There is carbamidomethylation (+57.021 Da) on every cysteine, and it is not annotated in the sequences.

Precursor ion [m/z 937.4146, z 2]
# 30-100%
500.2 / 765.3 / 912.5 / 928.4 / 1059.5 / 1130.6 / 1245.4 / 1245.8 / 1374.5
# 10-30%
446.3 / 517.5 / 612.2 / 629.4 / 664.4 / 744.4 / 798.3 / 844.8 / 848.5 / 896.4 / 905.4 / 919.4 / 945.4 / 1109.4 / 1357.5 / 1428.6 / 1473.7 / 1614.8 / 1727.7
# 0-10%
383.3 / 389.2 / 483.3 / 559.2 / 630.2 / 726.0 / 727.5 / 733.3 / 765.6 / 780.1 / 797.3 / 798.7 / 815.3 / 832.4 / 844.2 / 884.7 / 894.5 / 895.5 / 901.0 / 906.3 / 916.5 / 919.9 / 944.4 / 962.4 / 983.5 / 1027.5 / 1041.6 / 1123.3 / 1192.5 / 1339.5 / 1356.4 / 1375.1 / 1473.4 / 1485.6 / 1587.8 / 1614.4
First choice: NATNVEDAFM[Oxidation]TM[Oxidation]AGEIK (almost certain)
Theoretical neutral mass: 1872.8234 Da; Share of listed intensity explained: 76%; Cleavages seen: 15 of 16; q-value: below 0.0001; Protein match: Uncharacterized protein (AB1Y20_011051, A0AB34IKP1); Organism: Prymnesium parvum; Measured neutral mass: 1872.815 Da
Peak labels: 389.2 is y3; 446.3 is y4; 517.5 is y5; 664.4 is y6; 765.3 is y7; 912.5 is y8; 1059.5 is y9; 1130.6 is y10; 1245.4 is y11; 1374.5 is y12; 1473.7 is y13; 1587.8 is y14; 844.8 is y15++; 500.2 is b5; 629.4 is b6; 744.4 is b7; 815.3 is b8; 962.4 is b9; 1109.4 is b10; 1357.5 is b12; 1428.6 is b13; 1485.6 is b14; 1614.8 is b15; 1727.7 is b16; 894.5 is y8-H2O; 895.5 is y8-NH3; 1041.6 is y9-H2O; 1356.4 is y12-H2O; 383.3 is b4-H2O; 483.3 is b5-NH3; 612.2 is b6-NH3; 727.5 is b7-NH3; 797.3 is b8-H2O; 798.3 is b8-NH3; 944.4 is b9-H2O; 945.4 is b9-NH3; 1192.5 is b11-H2O; 1339.5 is b12-H2O; 928.4 is prec-H2O++; 630.2 is b6 isotope

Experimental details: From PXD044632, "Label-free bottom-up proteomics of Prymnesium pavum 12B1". The sample was taken from Prymnesium parvum. Sample details: strain: 12B1; material: lyophilized cell pellet; extract: tryptic peptides (urea/SDS lysate). The protease here was trypsin. Instrument and fragmentation method: Orbitrap Fusion, CID. MS2 resolution: low (0.5 m/z tolerance).